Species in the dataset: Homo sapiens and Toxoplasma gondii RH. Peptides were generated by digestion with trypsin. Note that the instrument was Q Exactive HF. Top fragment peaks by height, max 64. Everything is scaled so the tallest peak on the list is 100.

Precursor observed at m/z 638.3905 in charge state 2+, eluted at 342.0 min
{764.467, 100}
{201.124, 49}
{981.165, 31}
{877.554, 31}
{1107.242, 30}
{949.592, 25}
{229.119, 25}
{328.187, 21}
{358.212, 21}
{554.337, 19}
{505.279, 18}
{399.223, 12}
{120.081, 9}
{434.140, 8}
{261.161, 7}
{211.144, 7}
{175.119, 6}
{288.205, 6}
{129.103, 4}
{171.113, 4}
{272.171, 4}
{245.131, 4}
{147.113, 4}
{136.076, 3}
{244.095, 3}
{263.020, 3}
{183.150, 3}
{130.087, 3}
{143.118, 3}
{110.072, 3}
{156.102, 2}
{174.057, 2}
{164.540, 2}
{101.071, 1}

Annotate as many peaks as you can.
147.11 y1+ +K, 554.34 y4+ +FFL, 764.47 y6+ +PI, 877.55 y7+ +L, 229.12 b2+ +DI, 328.19 b3+ +V, 399.22 b4+ +A, 129.10 y1-H2O+, 130.09 y1-NH3+, 201.12 a2+, 143.12 int VA-CO, 171.11 int VA, 183.15 int LP-CO, 211.14 int LP, 261.16 int IF, 358.21 int PIF, 505.28 int PIFF, 120.08 Imm-F

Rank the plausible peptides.
DIVALPIFFLK
Reliability: very high

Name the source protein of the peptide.
Putative transmembrane protein (BN1205_096520, A0A125YMK8, Toxoplasma gondii), residues 421 to 431.